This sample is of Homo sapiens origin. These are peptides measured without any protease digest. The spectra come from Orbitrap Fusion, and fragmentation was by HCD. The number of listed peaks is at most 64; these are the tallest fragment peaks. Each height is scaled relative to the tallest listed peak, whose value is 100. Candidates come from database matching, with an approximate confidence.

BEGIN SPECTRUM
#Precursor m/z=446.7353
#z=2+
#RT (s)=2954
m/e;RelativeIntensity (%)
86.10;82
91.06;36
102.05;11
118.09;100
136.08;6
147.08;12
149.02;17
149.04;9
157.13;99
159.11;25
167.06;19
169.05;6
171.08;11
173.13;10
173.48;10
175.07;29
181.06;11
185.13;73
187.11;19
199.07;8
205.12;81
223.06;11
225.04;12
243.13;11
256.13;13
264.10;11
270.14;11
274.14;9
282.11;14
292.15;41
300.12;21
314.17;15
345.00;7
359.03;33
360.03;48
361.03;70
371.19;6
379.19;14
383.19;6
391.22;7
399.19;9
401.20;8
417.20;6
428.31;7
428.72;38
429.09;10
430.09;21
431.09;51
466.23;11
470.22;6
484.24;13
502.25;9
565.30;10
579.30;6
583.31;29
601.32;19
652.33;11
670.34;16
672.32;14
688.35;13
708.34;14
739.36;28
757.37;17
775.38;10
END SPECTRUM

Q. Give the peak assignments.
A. 118.09 y1 +V, 205.12 y2 +S, 292.15 y3 +S, 391.22 y4 +V, 579.30 y6 +ST, 708.34 y7 +E, 185.13 b2 +AL, 314.17 b3 +E, 401.20 b4 +S, 502.25 b5 +T, 601.32 b6 +V, 688.35 b7 +S, 775.38 b8 +S, 187.11 y2-H2O, 274.14 y3-H2O, 383.19 b4-H2O, 484.24 b5-H2O, 583.31 b6-H2O, 670.34 b7-H2O, 757.37 b8-H2O, 157.13 a2, 147.08 int. SS-CO, 175.07 int. SS, 243.13 int. LE, 417.20 int. ESTV, 86.10 immonium L/I, 102.05 immonium E

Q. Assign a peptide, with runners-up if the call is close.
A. ALESTVSSV
Chance of being right: 99%